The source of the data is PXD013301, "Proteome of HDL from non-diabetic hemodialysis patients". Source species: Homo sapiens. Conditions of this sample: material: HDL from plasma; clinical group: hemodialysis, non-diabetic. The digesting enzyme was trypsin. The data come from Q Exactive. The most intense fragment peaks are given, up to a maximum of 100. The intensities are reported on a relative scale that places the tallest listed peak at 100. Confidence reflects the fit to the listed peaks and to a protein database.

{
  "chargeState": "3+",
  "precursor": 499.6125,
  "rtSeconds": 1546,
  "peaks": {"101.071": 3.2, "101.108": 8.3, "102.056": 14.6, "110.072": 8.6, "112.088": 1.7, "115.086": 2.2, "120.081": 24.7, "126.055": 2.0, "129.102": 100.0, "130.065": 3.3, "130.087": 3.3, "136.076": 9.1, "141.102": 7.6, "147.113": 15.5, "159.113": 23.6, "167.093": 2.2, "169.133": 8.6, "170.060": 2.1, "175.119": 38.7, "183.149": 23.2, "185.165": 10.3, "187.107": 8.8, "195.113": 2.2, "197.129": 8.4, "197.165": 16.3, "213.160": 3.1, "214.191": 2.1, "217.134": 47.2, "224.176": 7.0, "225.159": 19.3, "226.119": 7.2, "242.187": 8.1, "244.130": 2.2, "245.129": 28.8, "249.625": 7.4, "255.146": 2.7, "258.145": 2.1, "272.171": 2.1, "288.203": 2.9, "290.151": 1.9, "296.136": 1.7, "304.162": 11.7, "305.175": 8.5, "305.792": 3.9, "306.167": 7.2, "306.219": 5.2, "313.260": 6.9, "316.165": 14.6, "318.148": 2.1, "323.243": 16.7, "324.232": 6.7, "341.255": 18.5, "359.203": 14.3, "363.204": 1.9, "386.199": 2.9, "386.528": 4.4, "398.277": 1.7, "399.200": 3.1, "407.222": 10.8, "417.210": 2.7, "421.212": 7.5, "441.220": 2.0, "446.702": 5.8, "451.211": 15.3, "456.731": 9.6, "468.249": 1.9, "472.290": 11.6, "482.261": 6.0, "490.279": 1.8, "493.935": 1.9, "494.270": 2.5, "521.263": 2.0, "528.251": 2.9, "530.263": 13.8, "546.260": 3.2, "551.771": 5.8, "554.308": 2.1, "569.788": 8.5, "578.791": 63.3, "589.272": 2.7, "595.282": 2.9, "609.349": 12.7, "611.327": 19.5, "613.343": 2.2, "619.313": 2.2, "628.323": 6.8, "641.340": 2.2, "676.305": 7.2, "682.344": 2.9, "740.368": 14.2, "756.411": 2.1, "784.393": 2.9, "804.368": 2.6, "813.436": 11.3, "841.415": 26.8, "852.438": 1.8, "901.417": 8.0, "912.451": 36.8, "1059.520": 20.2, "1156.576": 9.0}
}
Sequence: KLVPFATELH(+57.02)ER [70%]
Neutral mass: 1495.816 Da
Ions assigned: 578.791 y9 2+, 217.134 PF-CO internal, 175.119 y1, 912.451 y7, 245.129 PF internal, 841.415 y6, 120.081 imm F, 1059.520 y8, 611.327 y4, 225.159 b2-NH3, 341.255 b3, 323.243 b3-H2O, 102.056 imm E, 316.165 PFA internal, 740.368 y5, 530.263 y8 2+, 304.162 y2, 185.165 LV-CO internal, 456.731 y7 2+, 1156.576 y9, 110.072 imm H, 169.133 VP-CO internal, 569.788 y9-H2O 2+, 197.129 VP internal, 101.108 a1, 242.187 b2, 421.212 y6 2+, 249.625 y3 2+, 306.167 y4 2+, 224.176 b2-H2O, 313.260 a3, 628.323 y10 2+, 546.260 PFATE internal, 213.160 LV internal, 386.199 y9 3+, 417.210 PFAT internal, 494.270 precursor-NH3 3+ iso1, 214.191 a2, 521.263 y8-H2O 2+, 493.935 precursor-NH3 3+, 112.088 imm R-NH3